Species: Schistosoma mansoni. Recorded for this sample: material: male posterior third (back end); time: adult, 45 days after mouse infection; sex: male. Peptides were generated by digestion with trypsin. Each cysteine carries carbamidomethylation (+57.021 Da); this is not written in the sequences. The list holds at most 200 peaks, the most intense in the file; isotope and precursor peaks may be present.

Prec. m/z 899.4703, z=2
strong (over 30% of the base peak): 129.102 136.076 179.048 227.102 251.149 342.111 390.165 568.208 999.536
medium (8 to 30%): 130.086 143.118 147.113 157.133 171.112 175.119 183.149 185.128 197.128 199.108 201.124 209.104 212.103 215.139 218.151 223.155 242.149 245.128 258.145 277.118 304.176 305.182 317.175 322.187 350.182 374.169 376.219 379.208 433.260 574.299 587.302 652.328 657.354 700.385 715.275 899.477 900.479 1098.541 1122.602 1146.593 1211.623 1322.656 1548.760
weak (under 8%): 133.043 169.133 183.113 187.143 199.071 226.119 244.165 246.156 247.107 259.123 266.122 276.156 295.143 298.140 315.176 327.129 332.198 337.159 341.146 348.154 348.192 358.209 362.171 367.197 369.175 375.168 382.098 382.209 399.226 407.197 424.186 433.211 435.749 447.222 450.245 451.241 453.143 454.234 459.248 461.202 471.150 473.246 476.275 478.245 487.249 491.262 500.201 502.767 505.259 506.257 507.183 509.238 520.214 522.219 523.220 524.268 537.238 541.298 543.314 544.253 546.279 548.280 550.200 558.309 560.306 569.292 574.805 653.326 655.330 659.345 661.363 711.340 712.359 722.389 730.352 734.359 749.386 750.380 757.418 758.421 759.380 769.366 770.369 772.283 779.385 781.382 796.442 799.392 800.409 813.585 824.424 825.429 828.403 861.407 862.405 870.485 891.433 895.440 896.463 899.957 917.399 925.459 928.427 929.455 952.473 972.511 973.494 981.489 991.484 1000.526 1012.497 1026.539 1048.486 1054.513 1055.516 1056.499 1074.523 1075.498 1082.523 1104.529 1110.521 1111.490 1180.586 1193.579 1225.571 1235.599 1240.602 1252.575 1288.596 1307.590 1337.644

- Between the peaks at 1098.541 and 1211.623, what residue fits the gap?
  A difference of 113.082 is observed; it matches leucine or isoleucine (L/I), residue mass 113.084.

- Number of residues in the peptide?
  Residues: 16.

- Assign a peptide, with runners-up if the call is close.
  {"HLAHQLGLEFFEASAK": "99%"}

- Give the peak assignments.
  999.536: b9 | 129.102: y1-H2O | 251.149: b2 | 223.155: a2 | 304.176: b3-H2O | 147.113: y1 | 1146.593: b10 | 130.086: y1-NH3 | 587.302: b5 | 322.187: b3 | 376.219: y4 | 652.328: y6 | 218.151: y2 | 305.182: b3-H2O M+1 | 1098.541: y10 | 379.208: HQL internal | 201.124: y2-NH3 | 700.385: b6 | 1322.656: y12-NH3 | 1211.623: y11 | 799.392: y7 | 337.159: AHQ internal | 505.259: y5 | 757.418: b7 | 348.154: FEA internal | 450.245: LAHQ internal | 459.248: b4 | 928.427: y8 | 781.382: y7-H2O | 491.262: b9-H2O^2 | 358.209: y4-H2O | 653.326: y6 M+1 | 730.352: y13-NH3^2 | 870.485: b8 | 435.749: b8^2 | 569.292: b5-H2O | 424.186: EFF internal | 758.421: b7 M+1 | 447.222: GLEF internal | 487.249: y5-H2O

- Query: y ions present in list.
  y1, y2, y4, y5, y6, y7, y8, y10 and y11.

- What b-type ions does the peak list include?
  b2, b3, b4, b5, b6, b7, b8, b9 and b10.

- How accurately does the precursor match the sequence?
  Computed m/z 899.4678, giving +2.8 ppm error.